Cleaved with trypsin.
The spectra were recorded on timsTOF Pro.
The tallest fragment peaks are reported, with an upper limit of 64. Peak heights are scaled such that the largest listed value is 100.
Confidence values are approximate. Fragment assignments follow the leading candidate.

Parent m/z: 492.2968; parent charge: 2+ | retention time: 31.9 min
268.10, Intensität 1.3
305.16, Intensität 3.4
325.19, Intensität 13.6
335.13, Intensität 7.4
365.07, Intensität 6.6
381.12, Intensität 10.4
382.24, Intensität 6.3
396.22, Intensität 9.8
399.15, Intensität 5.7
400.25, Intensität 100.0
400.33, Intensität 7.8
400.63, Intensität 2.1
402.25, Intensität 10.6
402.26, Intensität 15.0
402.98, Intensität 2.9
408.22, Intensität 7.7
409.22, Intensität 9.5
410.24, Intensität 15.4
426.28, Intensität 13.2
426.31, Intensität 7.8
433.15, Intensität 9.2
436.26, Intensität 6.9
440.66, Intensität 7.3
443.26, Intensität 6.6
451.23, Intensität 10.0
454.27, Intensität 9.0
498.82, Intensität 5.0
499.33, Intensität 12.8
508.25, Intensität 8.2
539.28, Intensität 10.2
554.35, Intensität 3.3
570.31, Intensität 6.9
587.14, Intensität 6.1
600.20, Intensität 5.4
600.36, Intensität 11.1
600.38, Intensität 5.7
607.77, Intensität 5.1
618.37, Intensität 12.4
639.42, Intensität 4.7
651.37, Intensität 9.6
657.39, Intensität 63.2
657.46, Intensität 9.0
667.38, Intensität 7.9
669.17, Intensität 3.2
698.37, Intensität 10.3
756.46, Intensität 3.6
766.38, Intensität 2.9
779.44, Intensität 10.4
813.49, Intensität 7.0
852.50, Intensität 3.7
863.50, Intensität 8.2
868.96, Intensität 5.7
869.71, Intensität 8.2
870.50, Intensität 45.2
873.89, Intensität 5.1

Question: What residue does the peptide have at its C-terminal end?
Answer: K, lysine.

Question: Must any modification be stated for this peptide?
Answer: Nope.

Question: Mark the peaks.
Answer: {"400.25": "y4", "499.33": "y5 +V", "600.38": "y6 +T", "657.39": "y7 +G", "756.46": "y8 +V", "813.49": "y9 +G", "870.50": "y10 +G", "382.24": "y4-H2O", "852.50": "y10-H2O"}

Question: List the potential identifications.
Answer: IGGVGTVPVGK (99%)

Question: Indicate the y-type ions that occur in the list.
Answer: y4, y5, y6, y7, y8, y9 and y10.

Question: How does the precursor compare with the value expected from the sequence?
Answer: By calculation the m/z is 492.2978, which means an error of -2.1 ppm.